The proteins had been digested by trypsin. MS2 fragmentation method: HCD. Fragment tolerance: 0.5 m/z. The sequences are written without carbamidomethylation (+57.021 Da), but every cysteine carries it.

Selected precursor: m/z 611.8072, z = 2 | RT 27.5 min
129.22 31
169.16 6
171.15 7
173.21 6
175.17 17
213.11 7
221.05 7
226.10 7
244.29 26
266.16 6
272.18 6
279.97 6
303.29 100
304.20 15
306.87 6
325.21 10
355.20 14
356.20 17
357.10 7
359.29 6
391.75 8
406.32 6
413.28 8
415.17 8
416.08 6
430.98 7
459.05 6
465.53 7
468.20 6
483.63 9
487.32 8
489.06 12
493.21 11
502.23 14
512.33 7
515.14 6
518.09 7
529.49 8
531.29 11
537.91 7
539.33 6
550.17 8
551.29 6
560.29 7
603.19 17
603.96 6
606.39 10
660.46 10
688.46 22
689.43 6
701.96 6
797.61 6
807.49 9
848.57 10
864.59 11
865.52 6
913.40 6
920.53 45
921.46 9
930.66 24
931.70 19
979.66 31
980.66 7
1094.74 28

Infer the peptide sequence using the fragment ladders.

With m/z 611.8072 and charge 2+, the precursor has a neutral mass of 1221.600 Da.

Beginning at water plus a proton (19.018), read the y ions from the C-terminus:
y1 175.17: +156.15 = R
y2 303.29: +128.12 = K/Q
y4 531.29: +228.00 = a gap that fits D + L/I, or E + V, or M + P, or N + N (order open)
y5 660.46: +129.17 = E
y6 807.49: +147.03 = F
y7 864.59: +57.10 = G
y8 979.66: +115.07 = D
y9 1094.74: +115.08 = D
Delta mass, final y ion to intact peptide (MH+): 127.87 = K/Q

b series (read from the N-terminus; start 1.007, a proton):
b2 244.29: +243.28 = a gap that fits D + K/Q, or E + N, or G + W, or R + S (order open)
b3 359.29: +115.00 = D
b(n) 920.53: +561.24 = residues not identified by this step
Taking water and the last b ion from MH+ leaves 284.07 = a gap that fits F + H, or H + M(+15.99), or K/Q + R (order open)

These singly charged ions give only part of the sequence: (K/Q)DDGFE[228.00 Da](K/Q)R.

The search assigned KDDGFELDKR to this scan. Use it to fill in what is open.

228.00 = LD (calculated 228.111)
Whole peptide: calculated 1221.599 Da, measured 1221.600.

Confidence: 99%
Matched peaks: [(175.17, "y1"), (226.10, "b2-H2O"), (244.29, "b2"), (303.29, "y2"), (359.29, "b3"), (531.29, "y4"), (603.19, "parent-H2O^2"), (660.46, "y5"), (807.49, "y6"), (864.59, "y7"), (865.52, "y7 13C"), (920.53, "b8"), (921.46, "b8 13C"), (979.66, "y8"), (980.66, "y8 13C"), (1094.74, "y9")]